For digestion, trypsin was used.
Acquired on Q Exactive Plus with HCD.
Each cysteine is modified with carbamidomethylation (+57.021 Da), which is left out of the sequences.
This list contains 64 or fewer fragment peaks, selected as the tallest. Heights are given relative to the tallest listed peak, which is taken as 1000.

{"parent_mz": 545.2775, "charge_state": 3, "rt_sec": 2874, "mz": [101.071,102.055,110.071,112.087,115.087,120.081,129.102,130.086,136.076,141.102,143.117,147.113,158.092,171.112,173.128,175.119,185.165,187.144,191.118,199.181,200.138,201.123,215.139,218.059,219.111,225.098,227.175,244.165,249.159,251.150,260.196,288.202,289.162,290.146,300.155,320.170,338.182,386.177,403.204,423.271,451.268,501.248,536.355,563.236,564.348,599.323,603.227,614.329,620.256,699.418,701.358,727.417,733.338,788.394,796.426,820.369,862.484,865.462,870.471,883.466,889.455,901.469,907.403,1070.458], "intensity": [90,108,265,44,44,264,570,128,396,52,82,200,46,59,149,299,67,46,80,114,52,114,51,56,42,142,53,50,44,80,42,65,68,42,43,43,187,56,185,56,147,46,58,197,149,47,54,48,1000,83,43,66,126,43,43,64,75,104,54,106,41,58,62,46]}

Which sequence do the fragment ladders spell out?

The precursor, m/z 545.2775 with charge state 3+, has neutral mass 1632.811 Da.

In the y series, reading runs from the C-terminus and begins at water plus a proton (19.018):
y1 175.119: +156.101 = R
y2 289.162: +114.043 = N
y3 403.204: +114.042 = N
y4 563.236: +160.032 = C(+57.02)
y5 620.256: +57.020 = G
y6 733.338: +113.082 = L/I
y7 820.369: +87.031 = S
y8 907.403: +87.034 = S
y9 1070.458: +163.055 = Y
MH+ minus the last y ion: 563.36 = an unresolved gap

From the N-terminus, the b series, with one proton (1.007) as its origin:
b2 227.175: +226.168 = possibly L/I + L/I
b4 451.268: +224.093 = possibly H + S (order not shown)
b5 564.348: +113.080 = L/I
b6 727.417: +163.069 = Y
b8 901.469: +174.052 = possibly S + S

What the steps support is [gap 226.168][gap 224.093]LYSSLGCNNR; they leave the rest open. L is written for L/I.

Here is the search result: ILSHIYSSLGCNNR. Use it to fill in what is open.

226.168 Da is IL, whose residues add up to 226.168.
224.093 Da is SH, whose residues add up to 224.091.
Peptide mass: 1632.804 Da (calculated).

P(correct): 99%
Ion assignments: {"175.119": "y1", "289.162": "y2", "403.204": "y3", "563.236": "y4", "620.256": "y5", "733.338": "y6", "820.369": "y7", "907.403": "y8", "1070.458": "y9", "227.175": "b2", "451.268": "b4", "564.348": "b5", "727.417": "b6", "901.469": "b8", "158.092": "y1-NH3", "386.177": "y3-NH3", "603.227": "y5-NH3", "796.426": "b7-H2O", "883.466": "b8-H2O", "199.181": "a2", "423.271": "a4", "536.355": "a5", "699.418": "a6", "143.117": "internal LG-CO", "171.112": "internal LG", "173.128": "internal LS-CO", "201.123": "internal LS", "218.059": "internal GC", "225.098": "internal SH", "251.150": "internal HI", "320.170": "internal LSH-H2O", "338.182": "internal LSH", "501.248": "internal SHIY", "110.071": "imm H", "112.087": "imm R-NH3", "136.076": "imm Y"}